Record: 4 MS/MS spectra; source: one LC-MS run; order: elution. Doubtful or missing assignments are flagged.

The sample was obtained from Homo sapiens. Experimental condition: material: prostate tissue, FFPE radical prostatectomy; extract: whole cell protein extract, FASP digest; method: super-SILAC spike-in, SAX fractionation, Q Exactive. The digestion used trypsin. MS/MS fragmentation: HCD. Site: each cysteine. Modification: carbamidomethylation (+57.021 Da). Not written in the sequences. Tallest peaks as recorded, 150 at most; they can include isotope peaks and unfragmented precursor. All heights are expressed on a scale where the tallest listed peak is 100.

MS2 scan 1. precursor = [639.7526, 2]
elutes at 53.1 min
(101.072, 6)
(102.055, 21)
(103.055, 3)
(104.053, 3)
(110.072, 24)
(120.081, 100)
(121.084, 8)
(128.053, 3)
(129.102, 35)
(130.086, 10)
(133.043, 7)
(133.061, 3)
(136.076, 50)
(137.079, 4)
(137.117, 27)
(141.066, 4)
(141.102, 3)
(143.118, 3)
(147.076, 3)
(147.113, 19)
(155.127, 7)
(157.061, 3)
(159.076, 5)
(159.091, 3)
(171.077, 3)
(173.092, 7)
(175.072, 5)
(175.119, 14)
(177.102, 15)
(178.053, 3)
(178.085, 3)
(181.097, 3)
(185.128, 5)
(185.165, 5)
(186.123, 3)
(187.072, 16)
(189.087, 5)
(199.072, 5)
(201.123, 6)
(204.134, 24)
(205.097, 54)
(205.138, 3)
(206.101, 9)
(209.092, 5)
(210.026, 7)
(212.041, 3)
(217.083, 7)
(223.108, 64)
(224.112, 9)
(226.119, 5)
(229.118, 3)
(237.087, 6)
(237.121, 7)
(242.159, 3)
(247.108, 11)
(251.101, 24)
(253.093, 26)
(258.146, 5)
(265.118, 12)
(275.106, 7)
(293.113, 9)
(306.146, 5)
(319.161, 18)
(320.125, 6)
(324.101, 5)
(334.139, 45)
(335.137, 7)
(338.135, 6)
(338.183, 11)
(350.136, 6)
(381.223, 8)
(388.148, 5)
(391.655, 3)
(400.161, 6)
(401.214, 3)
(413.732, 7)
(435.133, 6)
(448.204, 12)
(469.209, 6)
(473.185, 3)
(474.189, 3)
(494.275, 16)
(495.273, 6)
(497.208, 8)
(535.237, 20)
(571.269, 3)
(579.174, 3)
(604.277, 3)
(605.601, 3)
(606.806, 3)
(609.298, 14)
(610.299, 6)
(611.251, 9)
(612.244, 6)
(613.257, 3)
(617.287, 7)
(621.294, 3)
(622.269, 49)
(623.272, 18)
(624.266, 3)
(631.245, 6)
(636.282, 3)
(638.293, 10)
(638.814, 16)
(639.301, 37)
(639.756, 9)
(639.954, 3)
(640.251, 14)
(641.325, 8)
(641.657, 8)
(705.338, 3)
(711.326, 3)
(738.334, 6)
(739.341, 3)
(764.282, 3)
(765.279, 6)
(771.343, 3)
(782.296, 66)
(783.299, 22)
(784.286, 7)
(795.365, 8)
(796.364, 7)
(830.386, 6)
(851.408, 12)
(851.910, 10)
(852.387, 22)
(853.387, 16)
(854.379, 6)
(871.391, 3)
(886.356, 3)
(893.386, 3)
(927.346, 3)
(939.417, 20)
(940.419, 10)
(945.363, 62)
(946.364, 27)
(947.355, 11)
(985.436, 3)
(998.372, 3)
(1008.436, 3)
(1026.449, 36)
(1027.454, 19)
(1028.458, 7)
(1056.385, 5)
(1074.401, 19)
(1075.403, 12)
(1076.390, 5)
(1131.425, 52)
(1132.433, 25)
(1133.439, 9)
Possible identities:
1) FGEYCSSEN[+0.9840]GK | 99%
Formula: C53H75N13O22S
Monoisotopic mass: 1277.4870 Da
Cleavages seen: 10 of 10
Source protein: Uncharacterized protein KIAA0513 (KIAA0513, O60268)
Protein's organism: Homo sapiens
Peak labels: imm. E at 102.055, imm. F at 120.081, imm. F isotope at 121.084, y1-H2O at 129.102, y1-NH3 at 130.086, imm. C(cam) at 133.043, imm. Y at 136.076, imm. Y isotope at 137.079, int SS-CO at 147.076, y1 at 147.113, int SS-H2O at 157.061, int GE-CO at 159.076, int SS at 175.072, a2 at 177.102, y2-H2O at 186.123, int GE at 187.072, int SE-CO at 189.087, int SE-H2O at 199.072, y2 at 204.134, b2 at 205.097, y2 isotope at 205.138, b2 isotope at 206.101, int SE at 217.083, int EY-CO at 265.118, int EY at 293.113, a3 at 306.146, y3 at 319.161, int YC at 324.101, b3 at 334.139, int GEY at 350.136, y7++ at 391.655, y4 at 448.204, a4 at 469.209, y8++ at 473.185, b4 at 497.208, y5 at 535.237, y6 at 622.269, y6 isotope at 623.272, parent++ at 639.756, parent++ isotope at 640.251, y7-H2O at 764.282, y7-NH3 at 765.279, y7 at 782.296, y7 isotope at 783.299, y8-H2O at 927.346, y8 at 945.363, y8 isotope at 946.364, y9-H2O at 1056.385, y9 at 1074.401, y9 isotope at 1075.403, y10 at 1131.425, y10 isotope at 1132.433, y10 2nd isotope at 1133.439

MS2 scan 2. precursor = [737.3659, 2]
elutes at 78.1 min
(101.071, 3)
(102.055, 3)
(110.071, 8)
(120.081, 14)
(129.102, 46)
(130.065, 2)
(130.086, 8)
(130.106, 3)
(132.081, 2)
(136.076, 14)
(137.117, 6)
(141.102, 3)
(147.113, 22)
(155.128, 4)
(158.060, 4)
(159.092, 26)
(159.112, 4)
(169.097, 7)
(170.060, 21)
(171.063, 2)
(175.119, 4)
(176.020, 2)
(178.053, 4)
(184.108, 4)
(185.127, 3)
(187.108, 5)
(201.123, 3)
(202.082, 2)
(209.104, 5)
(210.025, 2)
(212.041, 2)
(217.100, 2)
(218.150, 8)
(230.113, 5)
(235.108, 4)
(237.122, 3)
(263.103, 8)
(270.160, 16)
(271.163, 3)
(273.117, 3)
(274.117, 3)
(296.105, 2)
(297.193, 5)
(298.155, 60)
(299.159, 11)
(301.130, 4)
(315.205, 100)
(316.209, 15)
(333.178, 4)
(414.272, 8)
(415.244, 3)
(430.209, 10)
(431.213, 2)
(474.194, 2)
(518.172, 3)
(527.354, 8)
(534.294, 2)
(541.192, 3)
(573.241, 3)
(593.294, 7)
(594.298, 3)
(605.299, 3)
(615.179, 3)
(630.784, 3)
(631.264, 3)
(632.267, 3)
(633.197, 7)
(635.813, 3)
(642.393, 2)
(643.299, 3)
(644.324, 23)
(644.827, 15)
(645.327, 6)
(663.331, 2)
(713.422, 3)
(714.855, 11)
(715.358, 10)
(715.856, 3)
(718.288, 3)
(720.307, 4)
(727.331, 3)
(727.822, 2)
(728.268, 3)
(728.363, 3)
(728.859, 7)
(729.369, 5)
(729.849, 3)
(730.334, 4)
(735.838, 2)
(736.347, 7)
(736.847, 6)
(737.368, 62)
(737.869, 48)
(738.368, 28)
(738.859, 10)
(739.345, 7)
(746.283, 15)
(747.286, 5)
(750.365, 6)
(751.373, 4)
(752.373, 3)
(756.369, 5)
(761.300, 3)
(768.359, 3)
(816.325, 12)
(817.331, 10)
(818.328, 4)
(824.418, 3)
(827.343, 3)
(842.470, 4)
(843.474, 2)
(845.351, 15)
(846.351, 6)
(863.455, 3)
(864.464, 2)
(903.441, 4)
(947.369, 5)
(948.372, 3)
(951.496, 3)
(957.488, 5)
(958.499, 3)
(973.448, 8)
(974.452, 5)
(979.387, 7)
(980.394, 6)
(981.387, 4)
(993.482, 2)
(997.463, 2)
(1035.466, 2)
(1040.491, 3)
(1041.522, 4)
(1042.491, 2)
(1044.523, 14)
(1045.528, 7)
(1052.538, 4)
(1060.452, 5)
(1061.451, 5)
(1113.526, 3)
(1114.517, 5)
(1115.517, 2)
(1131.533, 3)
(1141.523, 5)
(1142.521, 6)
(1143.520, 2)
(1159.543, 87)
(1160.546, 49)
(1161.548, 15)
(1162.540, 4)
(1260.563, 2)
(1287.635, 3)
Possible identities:
1) WKN[+0.9840]SDEADLVPAK | 99%
Formula: C65H100N16O23
Monoisotopic mass: 1472.7147 Da
Cleavages seen: 11 of 12
Source protein: Chromobox protein homolog 1 (CBX1, P83916)
Protein's organism: Homo sapiens
Peak labels: imm. E at 102.055, y1-H2O at 129.102, y1-NH3 at 130.086, y1-H2O isotope at 130.106, int PA-CO at 141.102, y1 at 147.113, imm. W at 159.092, int PA at 169.097, y2-NH3 at 201.123, y2 at 218.150, y3-H2O at 297.193, b2-NH3 at 298.155, b2-NH3 isotope at 299.159, y3 at 315.205, y3 isotope at 316.209, y4 at 414.272, b3 at 430.209, b3 isotope at 431.213, b8++ at 474.194, y5 at 527.354, y12-NH3++ at 635.813, y6 at 642.393, y12++ at 644.324, y12++ isotope at 644.827, y12++ 2nd isotope at 645.327, y7 at 713.422, parent-H2O++ at 728.363, parent-NH3++ at 728.859, parent++ at 737.368, parent++ isotope at 737.869, parent++ 2nd isotope at 738.368, b6 at 761.300, y8 at 842.470, y8 isotope at 843.474, b8 at 947.369, b8 isotope at 948.372, y9 at 957.488, y9 isotope at 958.499, y10 at 1044.523, y10 isotope at 1045.528, b9 at 1060.452, b9 isotope at 1061.451, a10 at 1131.533, b10-H2O at 1141.523, b10-NH3 at 1142.521, b10-NH3 isotope at 1143.520, b10 at 1159.543, b10 isotope at 1160.546, b10 2nd isotope at 1161.548, y12 at 1287.635

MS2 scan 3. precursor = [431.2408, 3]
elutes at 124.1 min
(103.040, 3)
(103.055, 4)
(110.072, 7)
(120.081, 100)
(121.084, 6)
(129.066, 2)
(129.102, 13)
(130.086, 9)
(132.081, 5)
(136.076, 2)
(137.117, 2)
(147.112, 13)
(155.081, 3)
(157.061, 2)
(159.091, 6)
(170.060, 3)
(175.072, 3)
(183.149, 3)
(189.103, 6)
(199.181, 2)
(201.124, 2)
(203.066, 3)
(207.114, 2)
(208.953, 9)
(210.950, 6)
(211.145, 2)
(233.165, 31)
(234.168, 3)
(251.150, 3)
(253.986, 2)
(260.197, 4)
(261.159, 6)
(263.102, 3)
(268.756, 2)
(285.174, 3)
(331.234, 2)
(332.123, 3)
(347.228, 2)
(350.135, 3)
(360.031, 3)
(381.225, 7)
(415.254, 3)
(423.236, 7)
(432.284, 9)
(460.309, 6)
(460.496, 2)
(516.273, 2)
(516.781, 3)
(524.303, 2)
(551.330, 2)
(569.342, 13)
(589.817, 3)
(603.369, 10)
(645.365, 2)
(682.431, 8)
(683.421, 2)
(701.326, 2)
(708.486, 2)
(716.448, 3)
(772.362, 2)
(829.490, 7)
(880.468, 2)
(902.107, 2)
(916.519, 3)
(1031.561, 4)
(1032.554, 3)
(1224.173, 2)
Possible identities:
1) IFN[+0.9840]SFLHTALK | 99%
Formula: C62H94N14O16
Monoisotopic mass: 1290.6972 Da
Cleavages seen: 9 of 10
Source protein: Probable E3 ubiquitin-protein ligase HERC4 (HERC4, Q5GLZ8)
Protein's organism: Homo sapiens
Peak labels: imm. H at 110.072, imm. F at 120.081, imm. F isotope at 121.084, y1-H2O at 129.102, y1-NH3 at 130.086, y1 at 147.112, int N[+0.9840]S-CO at 175.072, int N[+0.9840]S at 203.066, a2 at 233.165, a2 isotope at 234.168, int LH at 251.150, y2 at 260.197, b2 at 261.159, int FN[+0.9840] at 263.102, y5++ at 285.174, y3 at 331.234, int FN[+0.9840]S-H2O at 332.123, int FN[+0.9840]S at 350.135, y7++ at 415.254, int LHTA at 423.236, y9++ at 516.273, y5-H2O at 551.330, y5 at 569.342, y10++ at 589.817, y6 at 682.431, y7 at 829.490, y8 at 916.519, y9 at 1031.561

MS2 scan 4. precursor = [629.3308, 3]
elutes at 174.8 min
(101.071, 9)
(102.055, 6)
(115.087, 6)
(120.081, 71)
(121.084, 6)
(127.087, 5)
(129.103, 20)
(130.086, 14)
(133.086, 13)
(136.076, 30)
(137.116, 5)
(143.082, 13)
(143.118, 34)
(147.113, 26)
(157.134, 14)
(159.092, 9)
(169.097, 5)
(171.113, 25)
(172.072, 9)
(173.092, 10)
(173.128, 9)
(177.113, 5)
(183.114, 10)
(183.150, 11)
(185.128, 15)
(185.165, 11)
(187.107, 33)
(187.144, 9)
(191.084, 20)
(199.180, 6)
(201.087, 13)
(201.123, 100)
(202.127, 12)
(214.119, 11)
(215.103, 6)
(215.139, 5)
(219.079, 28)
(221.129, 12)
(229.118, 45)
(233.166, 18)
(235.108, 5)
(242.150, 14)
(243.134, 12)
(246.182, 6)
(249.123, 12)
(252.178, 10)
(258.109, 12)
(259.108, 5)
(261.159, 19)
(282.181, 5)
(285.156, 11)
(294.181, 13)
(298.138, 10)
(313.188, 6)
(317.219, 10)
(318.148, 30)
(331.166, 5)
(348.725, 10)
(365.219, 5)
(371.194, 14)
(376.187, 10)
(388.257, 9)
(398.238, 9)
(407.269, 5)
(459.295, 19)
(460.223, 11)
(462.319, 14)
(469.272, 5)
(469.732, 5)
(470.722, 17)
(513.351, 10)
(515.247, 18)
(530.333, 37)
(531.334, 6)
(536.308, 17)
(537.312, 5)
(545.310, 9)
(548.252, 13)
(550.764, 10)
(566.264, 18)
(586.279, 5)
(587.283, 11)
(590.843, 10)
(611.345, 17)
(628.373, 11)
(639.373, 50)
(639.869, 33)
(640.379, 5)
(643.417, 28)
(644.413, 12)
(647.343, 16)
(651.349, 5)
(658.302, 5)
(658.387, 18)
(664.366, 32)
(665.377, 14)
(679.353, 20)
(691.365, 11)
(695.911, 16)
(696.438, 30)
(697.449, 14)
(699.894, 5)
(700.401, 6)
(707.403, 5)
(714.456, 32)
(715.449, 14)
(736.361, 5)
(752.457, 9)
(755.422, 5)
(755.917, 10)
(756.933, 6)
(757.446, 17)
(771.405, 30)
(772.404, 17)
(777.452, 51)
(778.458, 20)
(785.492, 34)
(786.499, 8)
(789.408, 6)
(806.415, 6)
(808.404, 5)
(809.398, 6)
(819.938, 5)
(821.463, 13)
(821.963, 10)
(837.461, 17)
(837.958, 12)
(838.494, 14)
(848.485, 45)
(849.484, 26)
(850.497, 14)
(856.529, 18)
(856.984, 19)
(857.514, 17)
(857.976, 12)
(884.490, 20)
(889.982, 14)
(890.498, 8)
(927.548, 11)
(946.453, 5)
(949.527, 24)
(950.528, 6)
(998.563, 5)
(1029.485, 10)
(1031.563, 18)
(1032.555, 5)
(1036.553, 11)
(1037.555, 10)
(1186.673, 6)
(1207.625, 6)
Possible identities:
1) DIGEGNLSTAAAAALAAAAVK as its M+1 isotope | 60%
2) DIGEGN[+0.9840]LSTAAAAALAAAAVK | 25%
Source protein: SWI/SNF complex subunit SMARCC2 (SMARCC2, Q8TAQ2)
Protein's organism: Homo sapiens
Peak labels for the leading candidate: imm. E at 102.055, y1-H2O at 129.103, y1-NH3 at 130.086, y1 at 147.113, a2 at 201.123, a2 isotope at 202.127, int AAA at 214.119, b2 at 229.118, int AAV at 242.150, y2 at 246.182, int GNL at 285.156, int AAAV at 313.188, y3 at 317.219, y4 at 388.257, y5 at 459.295, y6 at 530.333, y6 isotope at 531.334, y7 at 643.417, y16++ at 707.403, y8 at 714.456, y9 at 785.492, y9 isotope at 786.499, y19-H2O++ at 819.938, y10 at 856.529, b11 at 1029.485, y14 at 1186.673